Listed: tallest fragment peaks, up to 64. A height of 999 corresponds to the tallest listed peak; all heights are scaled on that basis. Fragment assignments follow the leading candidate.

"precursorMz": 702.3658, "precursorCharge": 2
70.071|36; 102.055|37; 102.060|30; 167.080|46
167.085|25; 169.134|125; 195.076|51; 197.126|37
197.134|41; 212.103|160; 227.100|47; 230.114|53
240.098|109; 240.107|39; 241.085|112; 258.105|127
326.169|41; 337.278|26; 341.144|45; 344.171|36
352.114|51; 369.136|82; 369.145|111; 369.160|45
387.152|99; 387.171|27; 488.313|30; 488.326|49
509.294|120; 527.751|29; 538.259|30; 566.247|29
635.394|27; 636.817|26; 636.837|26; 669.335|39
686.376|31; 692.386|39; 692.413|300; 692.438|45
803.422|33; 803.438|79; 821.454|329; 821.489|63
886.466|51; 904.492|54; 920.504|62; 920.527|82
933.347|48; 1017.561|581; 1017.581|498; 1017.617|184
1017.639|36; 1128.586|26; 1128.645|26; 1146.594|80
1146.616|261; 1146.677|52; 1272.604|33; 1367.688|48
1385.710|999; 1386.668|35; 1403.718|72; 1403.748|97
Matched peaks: 102.055 Imm-E, 230.114 a2, 240.098 b2-H2O, 241.085 b2-NH3, 258.105 b2, 369.136 b3-H2O, 387.152 b3, 488.313 y4, 509.294 y9^2+, 527.751 b9-H2O^2+, 566.247 b5-NH3, 635.394 y5, 636.817 b11^2+, 692.413 y6, 803.438 y7-H2O, 821.454 y7, 920.527 y8, 1017.581 y9, 1128.586 y10-H2O, 1146.616 y10, 1272.604 b11, 1403.718 prec
Interpretation: QEEPVEGFRVTL (confidence 99%)
Modifications: none
Precursor error: +5.6 ppm
Bond coverage: 8 of 11
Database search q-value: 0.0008
Protein match: Ubiquitin-conjugating enzyme E2 R1 (CDC34, P49427)
Residues: 21-32
Neutral mass: 1402.717 Da
Residues whose order the peaks leave open: Q1-E2, R9-T11

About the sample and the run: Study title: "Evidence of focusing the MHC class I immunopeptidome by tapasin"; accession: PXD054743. The analysed material came from Homo sapiens. The sample: strain: LCL 721.220; material: B-lymphoblast cell line; genotype: HLA-B*44:05 with tapasin; extract: MHC class I immunoaffinity purified peptides, acid eluted; fraction: 4. No protease digestion was performed before the peptides were measured. Data were collected on TripleTOF 5600.